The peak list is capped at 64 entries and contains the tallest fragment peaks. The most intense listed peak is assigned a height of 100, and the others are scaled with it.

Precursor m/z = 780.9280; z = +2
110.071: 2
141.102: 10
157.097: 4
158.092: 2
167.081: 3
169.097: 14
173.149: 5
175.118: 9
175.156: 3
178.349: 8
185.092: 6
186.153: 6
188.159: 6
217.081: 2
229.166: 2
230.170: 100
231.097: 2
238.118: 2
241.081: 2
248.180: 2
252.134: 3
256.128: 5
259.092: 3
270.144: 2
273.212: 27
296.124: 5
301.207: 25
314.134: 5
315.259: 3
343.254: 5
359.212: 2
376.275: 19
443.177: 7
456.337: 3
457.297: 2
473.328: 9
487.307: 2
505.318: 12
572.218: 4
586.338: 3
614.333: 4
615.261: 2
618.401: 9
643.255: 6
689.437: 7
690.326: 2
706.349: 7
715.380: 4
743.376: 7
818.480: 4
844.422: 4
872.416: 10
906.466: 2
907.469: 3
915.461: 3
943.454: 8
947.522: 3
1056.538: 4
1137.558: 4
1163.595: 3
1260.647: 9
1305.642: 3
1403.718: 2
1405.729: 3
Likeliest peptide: [TMT6plex]-APSEEEALEK[TMT6plex]
Confidence: high, 99%
Modified residues: a TMT 6/10/11-plex tag on the N-terminus and a TMT 6/10/11-plex tag on K10
Error: -2.2 ppm
Cleavages seen: 8 of 9
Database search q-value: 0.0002
Taxon: Homo sapiens
Order not shown by the fragments: S3-E4
Annotated peaks:
110.071: 2 (none)
141.102: 10 (none)
157.097: 4 (none)
158.092: 2 (none)
167.081: 3 (none)
169.097: 14 (none)
173.149: 5 (none)
175.118: 9 (none)
175.156: 3 (none)
178.349: 8 (none)
185.092: 6 (none)
186.153: 6 (none)
188.159: 6 (none)
217.081: 2 (none)
229.166: 2 (none)
230.170: 100 (intact tag)
231.097: 2 (none)
238.118: 2 (none)
241.081: 2 (none)
248.180: 2 (none)
252.134: 3 (none)
256.128: 5 (none)
259.092: 3 (none)
270.144: 2 (none)
273.212: 27 (a1)
296.124: 5 (int PSE-H2O)
301.207: 25 (b1)
314.134: 5 (int PSE)
315.259: 3 (none)
343.254: 5 (none)
359.212: 2 (none)
376.275: 19 (y1)
443.177: 7 (int PSEE)
456.337: 3 (none)
457.297: 2 (a3)
473.328: 9 (none)
487.307: 2 (y2-H2O)
505.318: 12 (y2)
572.218: 4 (int PSEEE)
586.338: 3 (a4)
614.333: 4 (b4)
615.261: 2 (none)
618.401: 9 (y3)
643.255: 6 (int PSEEEA)
689.437: 7 (y4)
690.326: 2 (none)
706.349: 7 (none)
715.380: 4 (a5)
743.376: 7 (b5)
818.480: 4 (y5)
844.422: 4 (a6)
872.416: 10 (b6)
906.466: 2 (none)
907.469: 3 (none)
915.461: 3 (a7)
943.454: 8 (b7)
947.522: 3 (y6)
1056.538: 4 (b8)
1137.558: 4 (none)
1163.595: 3 (y8)
1260.647: 9 (y9)
1305.642: 3 (none)
1403.718: 2 (none)
1405.729: 3 (none)

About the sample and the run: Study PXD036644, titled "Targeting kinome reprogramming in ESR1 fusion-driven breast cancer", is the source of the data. The study's record names Homo sapiens and Mus musculus. The enzyme used for digestion was trypsin. Recorded with HCD fragmentation (instrument: LTQ Orbitrap).